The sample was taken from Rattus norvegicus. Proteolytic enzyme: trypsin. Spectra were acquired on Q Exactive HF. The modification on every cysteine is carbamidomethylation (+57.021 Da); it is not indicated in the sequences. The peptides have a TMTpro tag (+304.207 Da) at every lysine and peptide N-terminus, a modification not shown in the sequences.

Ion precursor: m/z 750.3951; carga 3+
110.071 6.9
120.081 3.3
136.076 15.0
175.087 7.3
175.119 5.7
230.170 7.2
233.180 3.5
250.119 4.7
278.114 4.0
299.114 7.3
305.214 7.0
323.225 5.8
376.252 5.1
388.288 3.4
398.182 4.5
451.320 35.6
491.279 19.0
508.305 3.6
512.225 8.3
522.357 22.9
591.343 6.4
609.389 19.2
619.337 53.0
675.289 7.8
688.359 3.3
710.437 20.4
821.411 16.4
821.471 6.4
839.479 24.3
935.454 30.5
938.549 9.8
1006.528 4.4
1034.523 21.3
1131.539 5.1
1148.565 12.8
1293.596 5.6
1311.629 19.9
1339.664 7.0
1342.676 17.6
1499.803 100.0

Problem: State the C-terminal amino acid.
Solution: Lysine [K].

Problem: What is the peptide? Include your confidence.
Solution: ADQW[+15.9949]NVNYVETSAK
Chance of being right: 90%

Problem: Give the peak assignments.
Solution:
b3: 619.337
y1: 451.320
b5: 935.454
y5: 839.479
y2: 522.357
b6: 1034.523
y4: 710.437
b8: 1311.629
y3: 609.389
b2: 491.279
b4: 821.411
imm Y: 136.076
b7: 1148.565
y6: 938.549
tag ion: 305.214
y5-H2O: 821.471
a3: 591.343
b1: 376.252
b7-NH3: 1131.539
int(NY-CO): 250.119
a6: 1006.528
int(NY): 278.114

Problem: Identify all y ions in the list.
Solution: y1, y2, y3, y4, y5 and y6.

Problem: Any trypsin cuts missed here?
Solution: Missed cleavages: none.